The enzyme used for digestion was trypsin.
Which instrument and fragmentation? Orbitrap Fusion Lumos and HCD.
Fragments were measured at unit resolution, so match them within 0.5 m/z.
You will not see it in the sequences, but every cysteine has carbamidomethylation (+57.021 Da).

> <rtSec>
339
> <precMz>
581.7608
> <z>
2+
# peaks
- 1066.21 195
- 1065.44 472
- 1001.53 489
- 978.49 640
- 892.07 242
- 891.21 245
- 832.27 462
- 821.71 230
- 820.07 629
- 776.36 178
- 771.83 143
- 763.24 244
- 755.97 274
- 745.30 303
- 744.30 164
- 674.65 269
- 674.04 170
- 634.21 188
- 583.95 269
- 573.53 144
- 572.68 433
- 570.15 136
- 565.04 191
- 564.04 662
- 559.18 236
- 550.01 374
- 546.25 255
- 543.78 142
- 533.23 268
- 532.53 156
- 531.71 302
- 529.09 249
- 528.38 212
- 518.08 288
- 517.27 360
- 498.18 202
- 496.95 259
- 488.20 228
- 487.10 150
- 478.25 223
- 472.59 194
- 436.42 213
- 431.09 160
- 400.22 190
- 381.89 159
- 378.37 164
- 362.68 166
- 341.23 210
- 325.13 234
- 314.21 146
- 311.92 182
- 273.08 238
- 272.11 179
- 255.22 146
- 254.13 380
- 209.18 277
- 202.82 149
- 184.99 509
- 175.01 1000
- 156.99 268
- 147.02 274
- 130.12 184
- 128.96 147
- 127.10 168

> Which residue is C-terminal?
The residue is arginine (R).

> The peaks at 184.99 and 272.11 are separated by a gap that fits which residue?
Difference 87.12, in line with serine (S) (residue mass 87.03).

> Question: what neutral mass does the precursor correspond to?
The expression (m/z − 1.00728) × 2 evaluates to 1161.507 Da.

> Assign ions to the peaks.
175.01: y1, 487.10: y4, 634.21: y5, 820.07: y7, 891.21: y8, 978.49: y9, 1065.44: y10, 533.23: y10²⁺, 184.99: b2, 272.11: b3, 529.09: b6, 254.13: b3-H2O, 325.13: b4-H2O, 156.99: a2 or y1-H2O, 400.22: y3 or b5, 763.24: y6 or b8, 572.68: precursor-H2O²⁺

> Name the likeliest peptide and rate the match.
PSSAGEM(+15.99)SPQR - 99%

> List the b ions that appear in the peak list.
b2, b3 and b6.

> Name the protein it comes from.
Pleckstrin homology domain-containing family G member 3 (PLEKHG3, A1L390, Homo sapiens), residues 1004 to 1014.

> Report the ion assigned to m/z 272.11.
At m/z 272.11 the ion is b3, which denotes the first 3 residues (PSS), charge 1+.

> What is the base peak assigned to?
That's y1 at m/z 175.01, in other words the last residue (R), charge 1+.